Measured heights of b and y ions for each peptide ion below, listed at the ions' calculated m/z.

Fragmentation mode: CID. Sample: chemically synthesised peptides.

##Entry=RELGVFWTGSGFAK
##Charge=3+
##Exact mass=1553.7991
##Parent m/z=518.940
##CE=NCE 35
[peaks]
1190.595 0.04 b11+ | 1046.542 0.04 b9+ | 1000.489 0.86 y9+ | 989.520 0.02 b8+ | 888.473 8.07 b7+ | 853.420 9.60 y8+ |
704.854 100.00 b13++ | 702.393 29.69 b6+ | 669.336 8.49 b12++ | 667.341 37.43 y7+ | 635.335 0.31 y12++ | 595.801 3.18 b11++ |
578.793 0.83 y11++ | 567.291 35.42 b10++ | 566.293 85.69 y6+ | 555.325 35.67 b5+ | 550.282 0.82 y10++ | 523.775 0.12 b9++ |
509.272 13.12 y5+ | 500.748 22.40 y9++ | 495.264 89.84 b8++ | 456.257 6.05 b4+ | 444.740 29.81 b7++ | 427.214 34.64 y8++ |
422.240 8.01 y4+ | 399.235 1.15 b3+ | 365.218 2.03 y3+ | 351.700 9.01 b6++ | 334.174 14.03 y7++ | 286.151 0.36 b2+ |
283.650 0.06 y6++ | 278.166 0.97 b5++ | 228.632 0.32 b4++ | 218.150 1.78 y2+ | 200.121 0.27 b3++ | 183.113 0.22 y3++ |
147.113 0.11 y1+

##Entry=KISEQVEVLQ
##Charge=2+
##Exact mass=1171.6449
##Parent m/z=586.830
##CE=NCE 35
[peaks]
1044.557 0.43 y9+ | 1026.583 100.00 b9+ | 931.473 3.92 y8+ | 913.499 73.10 b8+ | 844.441 1.90 y7+ | 814.430 23.40 b7+ |
715.398 2.85 y6+ | 685.388 30.35 b6+ | 513.795 10.60 b9++ | 488.271 20.64 y4+ | 458.261 5.47 b4+ | 457.253 11.11 b8++ |
407.719 1.41 b7++ | 359.229 8.48 y3+ | 343.198 0.26 b6++ | 329.218 1.42 b3+ | 260.160 29.88 y2+ | 242.186 2.45 b2+

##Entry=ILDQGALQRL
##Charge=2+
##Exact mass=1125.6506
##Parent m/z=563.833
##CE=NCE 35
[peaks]
1013.574 2.46 y9+ | 995.563 2.78 b9+ | 900.490 100.00 y8+ | 839.462 5.18 b8+ | 785.463 15.47 y7+ | 711.404 3.67 b7+ |
657.404 59.18 y6+ | 600.383 6.80 y5+ | 598.320 6.15 b6+ | 529.346 24.88 y4+ | 527.282 7.10 b5+ | 507.291 66.80 y9++ |
498.285 44.85 b9++ | 470.261 16.30 b4+ | 450.749 52.73 y8++ | 416.262 17.99 y3+ | 393.235 4.65 y7++ | 342.202 10.78 b3+ |
329.206 0.57 y6++ | 288.203 10.49 y2+ | 227.175 22.89 b2+

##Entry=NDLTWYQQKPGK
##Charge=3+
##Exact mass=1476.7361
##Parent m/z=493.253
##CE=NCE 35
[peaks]
1034.542 0.03 y8+ | 921.410 0.21 b7+ | 848.462 1.55 y7+ | 793.352 1.26 b6+ | 685.399 2.19 y6+ | 682.354 36.89 y11++ |
666.323 7.52 b11++ | 630.288 4.27 b5+ | 624.840 100.00 y10++ | 589.285 1.64 b9++ | 568.298 75.73 y9++ | 557.341 3.57 y5+ |
517.775 40.43 y8++ | 444.209 10.00 b4+ | 429.282 3.88 y4+ | 424.735 33.45 y7++ | 343.203 23.39 y6++ | 343.161 23.39 b3+ |
301.187 3.75 y3+ | 279.174 0.35 y5++ | 230.077 21.63 b2+ | 215.145 1.45 y4++ | 204.134 0.59 y2+ | 151.097 0.05 y3++ |
147.113 1.14 y1+

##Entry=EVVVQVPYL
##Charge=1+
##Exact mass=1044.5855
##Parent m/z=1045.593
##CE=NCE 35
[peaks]
916.550 0.14 y8+ | 914.498 7.62 b8+ | 817.482 1.65 y7+ | 751.435 1.58 b7+ | 718.413 2.64 y6+ | 654.382 100.00 b6+ |
619.345 5.67 y5+ | 555.314 22.24 b5+ | 491.286 5.95 y4+ | 427.255 8.19 b4+ | 392.218 5.85 y3+ | 328.187 3.47 b3+ |
295.165 0.15 y2+

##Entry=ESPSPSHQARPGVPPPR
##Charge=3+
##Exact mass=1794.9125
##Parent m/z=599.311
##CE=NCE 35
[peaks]
1524.755 0.11 b15+ | 1427.703 0.09 b14+ | 1074.617 0.12 y10+ | 946.558 0.64 y9+ | 921.406 0.73 b9+ | 875.521 0.36 y8+ |
850.369 1.08 b8+ | 811.408 0.72 b16++ | 790.426 33.44 y15++ | 741.900 11.99 y14++ | 722.310 1.41 b7+ | 719.420 9.31 y7+ |
714.355 0.39 b14++ | 698.384 45.10 y13++ | 649.857 2.84 y12++ | 622.367 0.85 y6+ | 616.294 1.08 b12++ | 606.341 7.32 y11++ |
587.784 100.00 b11++ | 585.251 3.85 b6+ | 539.257 4.33 b10++ | 537.812 8.62 y10++ | 498.219 11.80 b5+ | 473.783 15.17 y9++ |
466.277 46.79 y4+ | 461.207 1.49 b9++ | 438.264 2.73 y8++ | 401.167 1.95 b4+ | 369.224 1.50 y3+ | 361.659 0.85 b7++ |
360.214 1.13 y7++ | 314.135 0.51 b3+ | 283.176 0.52 y5++ | 272.172 0.73 y2+ | 233.642 0.67 y4++ | 217.082 0.59 b2+ |
185.116 1.56 y3++ | 175.119 0.36 y1+

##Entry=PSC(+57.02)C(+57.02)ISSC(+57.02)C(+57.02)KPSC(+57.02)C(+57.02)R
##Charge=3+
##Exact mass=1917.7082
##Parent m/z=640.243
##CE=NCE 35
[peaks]
1424.542 0.07 b12+ | 1414.569 0.12 y11+ | 1337.510 0.03 b11+ | 1301.485 1.37 y10+ | 1240.458 1.68 b10+ | 1214.453 0.59 y9+ |
1127.421 0.86 y8+ | 1112.363 3.70 b9+ | 967.391 3.00 y7+ | 952.332 1.51 b8+ | 872.806 0.89 b14++ | 867.819 100.00 y13++ |
807.360 5.78 y6+ | 792.790 1.31 b13++ | 792.302 1.31 b7+ | 787.804 46.83 y12++ | 712.775 0.33 b12++ | 707.788 28.10 y11++ |
705.269 3.86 b6+ | 679.265 81.05 y5+ | 669.259 1.20 b11++ | 651.246 28.81 y10++ | 620.732 0.40 b10++ | 618.237 12.85 b5+ |
607.730 19.43 y9++ | 582.212 3.96 y4+ | 564.214 6.00 y8++ | 505.153 5.97 b4+ | 495.180 5.26 y3+ | 484.199 3.29 y7++ |
404.184 3.59 y6++ | 345.123 3.60 b3+ | 340.136 4.11 y5++ | 335.150 1.51 y2+ | 248.094 0.96 y3++ | 185.092 0.90 b2+

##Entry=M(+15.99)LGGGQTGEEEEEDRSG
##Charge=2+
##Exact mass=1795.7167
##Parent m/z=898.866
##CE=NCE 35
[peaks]
1649.688 1.07 y16+ | 1634.660 0.03 b15+ | 1536.604 48.41 y15+ | 1479.583 29.61 y14+ | 1478.559 9.66 b14+ | 1422.562 17.48 y13+ |
1365.540 10.10 y12+ | 1363.532 12.72 b13+ | 1237.481 86.47 y11+ | 1234.489 15.11 b12+ | 1136.434 100.00 y10+ | 1105.447 15.19 b11+ |
1079.412 19.21 y9+ | 976.404 11.58 b10+ | 950.370 57.23 y8+ | 861.350 27.03 b16++ | 847.361 14.51 b9+ | 825.348 8.47 y16++ |
821.327 47.02 y7+ | 817.834 38.09 b15++ | 768.806 52.20 y15++ | 740.295 4.07 y14++ | 718.319 3.24 b8+ | 711.784 2.30 y13++ |
692.285 48.46 y6+ | 683.274 2.88 y12++ | 661.297 12.29 b7+ | 619.244 1.73 y11++ | 568.721 0.18 y10++ | 563.242 38.89 y5+ |
560.250 12.01 b6+ | 475.689 0.15 y8++ | 434.199 27.03 y4+ | 432.191 4.11 b5+ | 375.170 3.47 b4+ | 319.172 16.64 y3+ |
318.148 4.86 b3+ | 261.127 3.81 b2+